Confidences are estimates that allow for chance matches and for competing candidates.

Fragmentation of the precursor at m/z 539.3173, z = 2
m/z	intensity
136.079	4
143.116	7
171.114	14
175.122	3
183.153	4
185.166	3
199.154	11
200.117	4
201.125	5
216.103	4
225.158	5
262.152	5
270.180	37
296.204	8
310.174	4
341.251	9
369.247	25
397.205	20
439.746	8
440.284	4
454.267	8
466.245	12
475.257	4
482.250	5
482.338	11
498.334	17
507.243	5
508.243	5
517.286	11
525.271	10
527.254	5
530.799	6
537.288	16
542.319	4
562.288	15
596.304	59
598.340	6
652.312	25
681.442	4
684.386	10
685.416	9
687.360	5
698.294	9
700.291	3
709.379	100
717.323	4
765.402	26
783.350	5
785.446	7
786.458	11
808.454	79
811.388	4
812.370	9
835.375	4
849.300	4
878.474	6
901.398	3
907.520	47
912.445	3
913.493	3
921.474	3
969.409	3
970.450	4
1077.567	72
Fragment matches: 310.174 (y2), 397.205 (y3), 525.271 (y4), 596.304 (y5), 709.379 (y6), 808.454 (y7), 907.520 (y8), 454.267 (y8^2), 171.114 (b2), 270.180 (b3), 369.247 (b4), 482.338 (b5), 681.442 (b7), 508.243 (y4-17), 143.116 (a2), 341.251 (a4), 530.799 (precursor-17^2)
ID: GIVVLAQSYK
ID confidence: confident, 99%
Monoisotopic mass: 1076.6230 Da; Matched intensity: 52%; Backbone bonds with an ion: 7 of 9

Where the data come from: Proteolytic enzyme: trypsin.